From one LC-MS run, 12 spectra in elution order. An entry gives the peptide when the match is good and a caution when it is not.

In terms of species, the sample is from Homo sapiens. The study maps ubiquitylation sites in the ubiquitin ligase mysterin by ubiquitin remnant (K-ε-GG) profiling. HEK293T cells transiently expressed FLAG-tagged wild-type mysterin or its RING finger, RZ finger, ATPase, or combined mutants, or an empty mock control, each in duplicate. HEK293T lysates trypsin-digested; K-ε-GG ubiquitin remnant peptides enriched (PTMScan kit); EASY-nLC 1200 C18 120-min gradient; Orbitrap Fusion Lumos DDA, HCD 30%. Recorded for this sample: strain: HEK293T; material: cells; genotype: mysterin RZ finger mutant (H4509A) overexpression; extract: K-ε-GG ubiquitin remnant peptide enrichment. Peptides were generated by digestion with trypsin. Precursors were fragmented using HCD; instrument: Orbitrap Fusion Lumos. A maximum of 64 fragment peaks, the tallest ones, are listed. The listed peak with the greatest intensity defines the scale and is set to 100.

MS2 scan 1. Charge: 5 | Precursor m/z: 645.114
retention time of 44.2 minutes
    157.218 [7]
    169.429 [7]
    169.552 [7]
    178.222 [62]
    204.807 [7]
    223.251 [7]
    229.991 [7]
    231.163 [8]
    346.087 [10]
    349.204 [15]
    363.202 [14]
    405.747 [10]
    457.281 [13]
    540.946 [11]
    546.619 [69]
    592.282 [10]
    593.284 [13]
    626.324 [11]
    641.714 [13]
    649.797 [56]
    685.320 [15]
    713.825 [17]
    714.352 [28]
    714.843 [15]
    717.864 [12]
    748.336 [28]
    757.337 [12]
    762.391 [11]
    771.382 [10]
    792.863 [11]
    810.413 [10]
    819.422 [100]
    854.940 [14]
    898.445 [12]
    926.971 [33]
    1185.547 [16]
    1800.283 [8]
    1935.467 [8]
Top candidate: RKPEDVLDDDDAGSAPLK(gg)SSGQHQNDKGK (0.85)
Chemical formula: C131H213N43O52; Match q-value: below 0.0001; Organism: Homo sapiens; Residues whose order the peaks leave open: R1-D5, L7-D10, P16-L17, S19-K29
Assignments: 346.087 [internal-DDD]; 363.202 [b6++]; 546.619 [y14+++]; 592.282 [b10++]; 593.284 [y11++]; 626.324 [b5]; 641.714 [parent-NH3^5]; 649.797 [b11++]; 685.320 [b12++]; 713.825 [b13++]; 714.352 [y12++]; 748.336 [b14-H2O++]; 757.337 [b14++]; 762.391 [y13-NH3++]; 792.863 [b15++]; 810.413 [y14-H2O++]; 819.422 [y14++]; 854.940 [y15++]; 898.445 [y16++]; 926.971 [y17++]; 1185.547 [y11]

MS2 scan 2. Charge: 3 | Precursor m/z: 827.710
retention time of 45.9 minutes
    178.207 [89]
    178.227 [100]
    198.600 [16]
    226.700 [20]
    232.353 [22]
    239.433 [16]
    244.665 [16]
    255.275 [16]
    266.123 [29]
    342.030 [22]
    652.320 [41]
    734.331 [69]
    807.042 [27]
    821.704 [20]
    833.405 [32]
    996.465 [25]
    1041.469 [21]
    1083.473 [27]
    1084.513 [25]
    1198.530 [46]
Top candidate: HQGVMVGM(ox)GQK(gg)DSYVGDEAQSK (0.85); else HQGVM(ox)VGMGQK(gg)DSYVGDEAQSK (0.05)
Chemical formula: C101H161N31O38S2; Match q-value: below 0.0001; Residues whose order the peaks leave open: H1-Q2, G3-V6, G7-Q10, D12-S13, G16-K22
Assignments for the leading candidate: 266.123 [b2]; 652.320 [b6]; 734.331 [y7]; 821.704 [parent-H2O+++]; 833.405 [y8]; 996.465 [y9]; 1041.469 [b10]; 1198.530 [y11]

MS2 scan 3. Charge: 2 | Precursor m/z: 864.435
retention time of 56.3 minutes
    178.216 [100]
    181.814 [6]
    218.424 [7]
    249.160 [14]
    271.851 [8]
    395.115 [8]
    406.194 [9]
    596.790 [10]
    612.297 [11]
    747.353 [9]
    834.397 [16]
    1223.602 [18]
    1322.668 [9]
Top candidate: YIEVFK(gg)SSQEEVR (0.90)
Chemical formula: C76H118N20O26; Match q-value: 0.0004; Organism: Homo sapiens; Residues whose order the peaks leave open: Y1-E3, F5-K6, S8-R13
Assignments: 249.160 [a2]; 406.194 [b3]; 612.297 [y9++]; 747.353 [y6]; 834.397 [y7]; 1223.602 [y9]; 1322.668 [y10]

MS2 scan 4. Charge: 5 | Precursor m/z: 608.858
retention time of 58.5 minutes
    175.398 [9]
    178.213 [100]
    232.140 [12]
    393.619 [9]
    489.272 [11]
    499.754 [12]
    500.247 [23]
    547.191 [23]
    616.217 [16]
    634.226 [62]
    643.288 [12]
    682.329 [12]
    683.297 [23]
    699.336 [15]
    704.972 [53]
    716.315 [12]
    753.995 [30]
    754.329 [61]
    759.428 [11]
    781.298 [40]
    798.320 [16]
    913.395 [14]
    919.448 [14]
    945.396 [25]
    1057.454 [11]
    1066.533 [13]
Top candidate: C(cam)RDDSFFGETSHNYHK(gg)FDSEYER (0.90)
Chemical formula: C130H178N38O46S; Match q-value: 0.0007; Organism: Homo sapiens; Residues whose order the peaks leave open: C1-D4, G8-T10, S11-K16, S19-R23
Assignments: 547.191 [b4]; 616.217 [b5-H2O]; 634.226 [b5]; 683.297 [y5]; 704.972 [y16+++]; 753.995 [y17+++]; 754.329 [y17+++ iso1]; 781.298 [b6]; 798.320 [y6]; 913.395 [y13++]; 945.396 [y7]

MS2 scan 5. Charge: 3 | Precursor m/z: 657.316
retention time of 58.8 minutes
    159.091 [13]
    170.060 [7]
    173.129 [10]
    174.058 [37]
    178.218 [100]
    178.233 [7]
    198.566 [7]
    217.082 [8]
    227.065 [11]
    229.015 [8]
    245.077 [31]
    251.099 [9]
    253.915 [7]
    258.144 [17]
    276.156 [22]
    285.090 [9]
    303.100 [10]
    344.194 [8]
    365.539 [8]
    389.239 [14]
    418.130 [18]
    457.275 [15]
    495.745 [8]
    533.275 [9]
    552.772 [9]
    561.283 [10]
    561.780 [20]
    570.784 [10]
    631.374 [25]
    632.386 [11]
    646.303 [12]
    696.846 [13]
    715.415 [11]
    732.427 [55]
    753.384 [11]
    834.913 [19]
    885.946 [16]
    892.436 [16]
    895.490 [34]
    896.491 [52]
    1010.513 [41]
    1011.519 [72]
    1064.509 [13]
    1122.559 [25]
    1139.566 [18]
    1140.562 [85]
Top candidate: WDYLTQVEKEC(cam)K(gg)EK (0.60); else WDYLTQVEK(gg)EC(cam)KEK (0.25)
Organism: Homo sapiens
Assignments for the leading candidate: 159.091 [immonium W]; 258.144 [y2-H2O]; 276.156 [y2]; 696.846 [y10++]; 753.384 [y11++]; 834.913 [y12++]; 892.436 [y13++]; 1064.509 [y7]

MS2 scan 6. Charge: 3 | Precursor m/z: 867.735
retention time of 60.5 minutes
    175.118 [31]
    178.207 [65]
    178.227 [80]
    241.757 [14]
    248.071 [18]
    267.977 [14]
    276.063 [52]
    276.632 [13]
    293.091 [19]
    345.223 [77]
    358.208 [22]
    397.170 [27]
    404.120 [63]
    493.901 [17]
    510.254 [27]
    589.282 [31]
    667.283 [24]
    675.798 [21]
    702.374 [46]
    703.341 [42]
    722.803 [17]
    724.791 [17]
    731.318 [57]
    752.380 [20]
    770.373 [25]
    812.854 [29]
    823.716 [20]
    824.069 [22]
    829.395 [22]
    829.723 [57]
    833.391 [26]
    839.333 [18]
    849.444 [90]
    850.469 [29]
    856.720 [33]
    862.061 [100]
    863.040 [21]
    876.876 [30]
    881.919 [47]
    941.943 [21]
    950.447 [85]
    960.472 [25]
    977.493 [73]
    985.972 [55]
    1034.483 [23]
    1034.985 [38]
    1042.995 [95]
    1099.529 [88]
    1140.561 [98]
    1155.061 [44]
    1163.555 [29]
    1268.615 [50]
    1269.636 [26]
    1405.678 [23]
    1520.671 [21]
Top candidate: DC(cam)QLNAHK(gg)DHQYQFLEDAVR (0.99)
Chemical formula: C110H165N35O37S; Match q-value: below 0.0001; Organism: Homo sapiens; Residues whose order the peaks leave open: D1-C2, K8-D9, E16-D17, A18-V19
Assignments: 175.118 [y1]; 248.071 [a2]; 276.063 [b2]; 345.223 [y3]; 404.120 [b3]; 589.282 [y5]; 667.283 [b10++]; 702.374 [y6]; 703.341 [y11++]; 722.803 [b11-NH3++]; 731.318 [b11++]; 812.854 [b12++]; 839.333 [b7]; 849.444 [y7]; 862.061 [parent-NH3+++]; 876.876 [b13++]; 881.919 [y13++]; 941.943 [y14-NH3++]; 950.447 [y14++]; 960.472 [y8-NH3]; 977.493 [y8]; 985.972 [y15++]; 1034.483 [y16-NH3++]; 1034.985 [y16-NH3++ iso1]; 1042.995 [y16++]; 1099.529 [y17++]; 1140.561 [y9]; 1155.061 [y18-NH3++]; 1163.555 [y18++]; 1268.615 [y10]; 1405.678 [y11]

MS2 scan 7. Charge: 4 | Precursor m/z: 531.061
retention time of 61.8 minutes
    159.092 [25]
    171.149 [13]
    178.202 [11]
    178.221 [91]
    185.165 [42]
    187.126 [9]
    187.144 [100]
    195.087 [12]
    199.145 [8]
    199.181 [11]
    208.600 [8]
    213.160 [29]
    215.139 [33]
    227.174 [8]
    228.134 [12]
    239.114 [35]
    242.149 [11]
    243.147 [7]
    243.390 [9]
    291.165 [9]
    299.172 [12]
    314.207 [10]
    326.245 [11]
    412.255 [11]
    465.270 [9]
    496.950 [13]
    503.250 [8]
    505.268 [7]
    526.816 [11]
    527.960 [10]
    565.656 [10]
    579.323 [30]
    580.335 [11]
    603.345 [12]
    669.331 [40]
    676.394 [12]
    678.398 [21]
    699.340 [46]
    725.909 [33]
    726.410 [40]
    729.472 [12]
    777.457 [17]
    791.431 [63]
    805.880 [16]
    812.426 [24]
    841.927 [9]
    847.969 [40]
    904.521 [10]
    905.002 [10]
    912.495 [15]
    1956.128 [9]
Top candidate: TLVLLMGK(gg)EGVHGGLINKK (0.80); else TLVLLMGKEGVHGGLINK(gg)K (0.05)
Organism: Homo sapiens
Assignments for the leading candidate: 187.144 [a2]; 215.139 [b2]; 228.134 [internal-GGL]; 314.207 [b3]; 326.245 [internal-LVL]; 465.270 [y12+++]; 527.960 [y14+++]; 565.656 [y15+++]; 603.345 [y16+++]; 725.909 [y13++]; 726.410 [y13++ iso1]; 729.472 [y7]; 791.431 [y14++]; 847.969 [y15++]; 904.521 [y16++]

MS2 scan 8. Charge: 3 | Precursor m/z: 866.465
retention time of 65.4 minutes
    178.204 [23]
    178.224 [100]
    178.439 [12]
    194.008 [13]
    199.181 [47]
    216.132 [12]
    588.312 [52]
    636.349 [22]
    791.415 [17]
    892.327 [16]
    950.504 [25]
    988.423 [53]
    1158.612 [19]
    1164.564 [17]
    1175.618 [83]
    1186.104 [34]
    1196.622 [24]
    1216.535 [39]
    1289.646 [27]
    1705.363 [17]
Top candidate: LIGDAAK(gg)NQVALNPQNTVFDAKR (0.60)
Assignments: 199.181 [a2]; 588.312 [y10++]; 636.349 [y5]; 950.504 [y8]; 1175.618 [y10]; 1186.104 [y21++]; 1289.646 [y11]

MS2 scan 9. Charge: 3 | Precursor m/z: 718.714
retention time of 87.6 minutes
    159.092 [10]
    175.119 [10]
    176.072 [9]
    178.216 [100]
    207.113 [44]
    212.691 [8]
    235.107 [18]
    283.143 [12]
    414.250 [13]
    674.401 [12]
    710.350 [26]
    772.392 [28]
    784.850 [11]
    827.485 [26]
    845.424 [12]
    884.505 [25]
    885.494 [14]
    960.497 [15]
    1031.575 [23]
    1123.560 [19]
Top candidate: SFIGQNK(gg)SFFGPLELVEK (0.60)
Assignments: 207.113 [a2]; 235.107 [b2]; 414.250 [y7++]; 827.485 [y7]; 884.505 [y8]; 1031.575 [y9]; 1123.560 [b9]

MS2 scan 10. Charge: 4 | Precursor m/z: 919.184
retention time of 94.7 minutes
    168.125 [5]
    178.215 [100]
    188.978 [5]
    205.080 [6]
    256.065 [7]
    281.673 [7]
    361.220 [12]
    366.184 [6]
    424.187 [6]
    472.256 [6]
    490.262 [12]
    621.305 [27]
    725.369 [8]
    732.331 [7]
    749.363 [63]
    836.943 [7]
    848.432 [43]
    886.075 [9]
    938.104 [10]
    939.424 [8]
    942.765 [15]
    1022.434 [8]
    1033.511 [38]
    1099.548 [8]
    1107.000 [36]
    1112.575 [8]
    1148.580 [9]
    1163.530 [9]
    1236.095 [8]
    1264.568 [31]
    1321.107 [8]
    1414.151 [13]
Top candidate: GLATFC(cam)LDK(gg)DALRDEYDDLSDLNAVQMESVR (0.90)
Chemical formula: C154H245N43O57S2; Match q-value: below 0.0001; Organism: Homo sapiens; Residues whose order the peaks leave open: G1-F5, C6-D18, S20-D21, N23-A24, M27-E28, S29-R31
Assignments: 361.220 [y3]; 366.184 [y6-H2O++]; 472.256 [b5-H2O]; 490.262 [b5]; 621.305 [y5]; 732.331 [y6-NH3]; 749.363 [y6]; 848.432 [y7]; 942.765 [b24+++]; 1033.511 [y9]; 1107.000 [b18++]; 1163.530 [b19++]; 1264.568 [b21++]; 1321.107 [b22++]

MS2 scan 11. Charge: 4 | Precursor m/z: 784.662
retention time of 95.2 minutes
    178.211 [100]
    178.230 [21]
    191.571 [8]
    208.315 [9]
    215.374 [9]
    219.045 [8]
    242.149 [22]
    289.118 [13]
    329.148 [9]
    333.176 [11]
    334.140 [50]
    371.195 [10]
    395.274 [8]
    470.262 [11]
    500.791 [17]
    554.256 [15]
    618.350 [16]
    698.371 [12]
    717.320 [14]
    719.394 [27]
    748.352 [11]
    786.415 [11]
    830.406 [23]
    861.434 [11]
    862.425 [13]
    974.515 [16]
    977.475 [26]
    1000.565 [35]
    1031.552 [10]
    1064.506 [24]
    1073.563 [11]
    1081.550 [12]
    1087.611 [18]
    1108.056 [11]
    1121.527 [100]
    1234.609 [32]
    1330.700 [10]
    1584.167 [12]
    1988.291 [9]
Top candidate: LQEVLDYLTNSASLQMK(gg)SPAITATLEGK (0.90)
Chemical formula: C136H227N35O47S; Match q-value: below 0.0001; Organism: Homo sapiens; Residues whose order the peaks leave open: L1-Q2, L5-D6, T9-K17, P19-I21, A23-L25, E26-K28
Assignments: 242.149 [b2]; 333.176 [y3]; 371.195 [b3]; 470.262 [b4]; 500.791 [y10++]; 618.350 [y6]; 698.371 [b6]; 719.394 [y7]; 786.415 [y14-NH3++]; 861.434 [b7]; 974.515 [b8]; 1000.565 [y10]; 1081.550 [y20++]; 1087.611 [y11]; 1108.056 [b19-H2O++]
Probable second peptide in the scan: DAFLGSFLYEYSR, 2+, precursor 784.38. Ions: 334.140 [b3]; 554.256 [y4]; 717.320 [y5]; 830.406 [y6]; 977.475 [y7]; 1064.506 [y8]; 1121.527 [y9]; 1234.609 [y10]

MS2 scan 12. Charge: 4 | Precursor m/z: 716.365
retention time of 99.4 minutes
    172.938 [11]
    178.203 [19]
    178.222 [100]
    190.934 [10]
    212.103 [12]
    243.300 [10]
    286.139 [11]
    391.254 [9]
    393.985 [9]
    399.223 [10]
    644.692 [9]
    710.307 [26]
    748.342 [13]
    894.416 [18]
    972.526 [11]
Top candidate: DAVLLLFANK(gg)QDLPNAMAISEMTDK (0.60)
Assignments: 286.139 [b3]; 399.223 [b4]; 710.307 [y6]; 894.416 [y8]